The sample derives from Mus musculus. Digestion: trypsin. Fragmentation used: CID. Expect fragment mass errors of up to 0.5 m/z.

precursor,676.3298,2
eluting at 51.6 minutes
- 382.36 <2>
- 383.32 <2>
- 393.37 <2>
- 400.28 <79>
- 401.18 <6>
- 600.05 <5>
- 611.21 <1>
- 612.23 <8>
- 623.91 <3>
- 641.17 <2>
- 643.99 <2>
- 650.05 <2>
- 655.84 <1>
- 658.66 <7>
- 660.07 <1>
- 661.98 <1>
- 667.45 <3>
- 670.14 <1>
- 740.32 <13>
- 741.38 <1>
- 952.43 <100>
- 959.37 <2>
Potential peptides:
1) (+229.16)-YSMEPDPAGR	strong, 90%
Mods: a TMT 6/10/11-plex tag on the N-terminus
Precursor mass error: +0.7 ppm
Protein: Gamma-aminobutyric acid type B receptor subunit 2 (Gabbr2, Q80T41)
Taxon: Mus musculus
Measured neutral mass: 1350.645 Da
Stretches of unproven order: Y1-E4, P5-D6, P7-R10
Peak identities: 952.43 b6, 400.28 y4, 740.32 b4, 612.23 y6, 401.18 y4 13C, 667.45 precursor-H2O 2+, 383.32 y4-NH3, 382.36 y4-H2O